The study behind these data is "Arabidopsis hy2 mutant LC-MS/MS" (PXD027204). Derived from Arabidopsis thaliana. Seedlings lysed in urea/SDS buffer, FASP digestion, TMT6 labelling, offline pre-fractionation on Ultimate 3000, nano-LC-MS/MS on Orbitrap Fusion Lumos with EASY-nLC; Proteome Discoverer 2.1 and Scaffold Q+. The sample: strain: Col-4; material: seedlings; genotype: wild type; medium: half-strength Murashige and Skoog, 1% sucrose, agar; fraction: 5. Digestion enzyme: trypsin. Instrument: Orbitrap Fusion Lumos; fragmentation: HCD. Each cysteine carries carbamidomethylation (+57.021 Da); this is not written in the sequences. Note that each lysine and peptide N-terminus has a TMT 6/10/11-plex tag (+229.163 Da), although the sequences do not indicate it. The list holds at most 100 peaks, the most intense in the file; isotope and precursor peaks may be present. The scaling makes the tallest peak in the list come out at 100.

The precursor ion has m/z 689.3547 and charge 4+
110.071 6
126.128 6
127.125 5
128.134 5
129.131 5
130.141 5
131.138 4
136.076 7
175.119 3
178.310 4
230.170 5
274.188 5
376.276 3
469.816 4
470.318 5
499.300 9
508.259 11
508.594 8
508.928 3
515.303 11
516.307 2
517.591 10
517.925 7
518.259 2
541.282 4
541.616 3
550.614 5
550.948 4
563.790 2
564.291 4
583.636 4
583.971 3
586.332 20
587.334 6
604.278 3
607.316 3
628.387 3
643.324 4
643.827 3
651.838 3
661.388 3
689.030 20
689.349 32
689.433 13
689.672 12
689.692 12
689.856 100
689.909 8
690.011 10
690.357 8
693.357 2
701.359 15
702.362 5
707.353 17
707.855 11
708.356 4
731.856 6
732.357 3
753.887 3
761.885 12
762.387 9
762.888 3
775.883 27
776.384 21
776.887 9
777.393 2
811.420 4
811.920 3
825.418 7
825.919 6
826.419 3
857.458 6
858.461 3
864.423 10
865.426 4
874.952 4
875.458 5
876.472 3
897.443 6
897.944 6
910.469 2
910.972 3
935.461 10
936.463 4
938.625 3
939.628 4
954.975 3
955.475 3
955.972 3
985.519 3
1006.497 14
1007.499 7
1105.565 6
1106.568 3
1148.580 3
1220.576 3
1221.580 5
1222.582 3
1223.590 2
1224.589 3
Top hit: LGDIGGDQYHQHVVAAYDSPQVR
Certainty: almost certain, 99%
PTMs: only the fixed ones
Chemical formula: C118[13C]4H185N34[15N]O38
Calculated mass: 2753.3724 Da
Backbone bonds with an ion: 17 of 22
Source protein: At5g23680 (MQM1.5, Q9LSZ8)
Species: Arabidopsis thaliana
Precursor neutral mass: 2753.390 Da
Order not shown by the fragments: L1-D3, G5-D7, P20-Q21
Explained peaks:
689.349: precursor++++
775.883: b12++
776.384: b12++ M+1
586.332: y5+
707.353: b11++
701.359: y6+
1006.497: y9+
515.303: b3+
707.855: b11++ M+1
935.461: y8+
864.423: y7+
517.591: b12+++
776.887: b12++ M+2
499.300: y4+
136.076: Y immonium
1007.499: y9+ M+1
825.418: b13++
517.925: b12+++ M+1
587.334: y5+ M+1
857.458: b7+
110.071: H immonium
825.919: b13++ M+1
126.128: reporter
1105.565: y10+
550.614: b13+++
130.141: reporter
128.134: reporter
702.362: y6+ M+1
127.125: reporter
230.170: intact tag
875.458: b14++ M+1
129.131: reporter
274.188: y2+
550.948: b13+++ M+1
131.138: reporter
936.463: y8+ M+1
643.324: b10++
865.426: y7+ M+1
583.636: b14+++
708.356: b11++ M+2
874.952: b14++
1148.580: b9+
175.119: y1+
1106.568: y10+ M+1
985.519: b8+
607.316: b15+++
910.972: b15++ M+1
628.387: b4+
583.971: b14+++ M+1
643.827: b10++ M+1
826.419: b13++ M+2
858.461: b7+ M+1
910.469: b15++
518.259: b12+++ M+2
516.307: b3+ M+1
777.393: b12++ M+3